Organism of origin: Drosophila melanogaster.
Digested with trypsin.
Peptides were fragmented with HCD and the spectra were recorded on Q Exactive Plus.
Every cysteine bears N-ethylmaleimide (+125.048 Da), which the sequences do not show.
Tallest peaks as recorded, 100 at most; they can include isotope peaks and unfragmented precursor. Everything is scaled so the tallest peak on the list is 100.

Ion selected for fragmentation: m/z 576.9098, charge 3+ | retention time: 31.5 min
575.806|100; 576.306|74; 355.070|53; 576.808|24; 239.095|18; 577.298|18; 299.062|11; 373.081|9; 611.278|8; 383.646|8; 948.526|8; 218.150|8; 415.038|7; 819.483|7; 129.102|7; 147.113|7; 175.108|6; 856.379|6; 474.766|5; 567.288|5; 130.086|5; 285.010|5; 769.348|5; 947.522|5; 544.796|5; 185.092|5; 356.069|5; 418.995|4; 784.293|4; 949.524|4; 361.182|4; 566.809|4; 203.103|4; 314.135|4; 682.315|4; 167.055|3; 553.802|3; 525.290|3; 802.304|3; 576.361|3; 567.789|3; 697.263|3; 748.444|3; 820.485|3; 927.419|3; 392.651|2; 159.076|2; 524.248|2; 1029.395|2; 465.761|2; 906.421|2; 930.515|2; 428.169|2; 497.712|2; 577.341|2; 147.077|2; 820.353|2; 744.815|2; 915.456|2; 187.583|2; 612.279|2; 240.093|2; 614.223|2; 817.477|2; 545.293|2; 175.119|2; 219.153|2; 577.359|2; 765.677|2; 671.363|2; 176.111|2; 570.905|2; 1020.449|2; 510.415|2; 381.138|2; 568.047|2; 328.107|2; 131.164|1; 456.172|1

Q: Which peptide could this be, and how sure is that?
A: HM(ox)AEETSASSASYGER [0.99]

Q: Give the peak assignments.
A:
ion	m/z
y1	175.119
y3	361.182
y4	524.248
y5	611.278
y6	682.315
y7	769.348
y8	856.379
y9	927.419
b5	614.223
b7	802.304
b6-H2O	697.263
b7-H2O	784.293
b7-H2O²⁺	392.651
b8-H2O²⁺	428.169
b10-H2O	1029.395
prec-H2O³⁺	570.905
y5 13C	612.279

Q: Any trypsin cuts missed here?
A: It has none.

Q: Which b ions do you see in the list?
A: b5 and b7.

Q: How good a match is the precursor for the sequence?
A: Against the calculated m/z of 576.9092, the error is +1.1 ppm.

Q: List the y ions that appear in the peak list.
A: y1, y3, y4, y5, y6, y7, y8 and y9.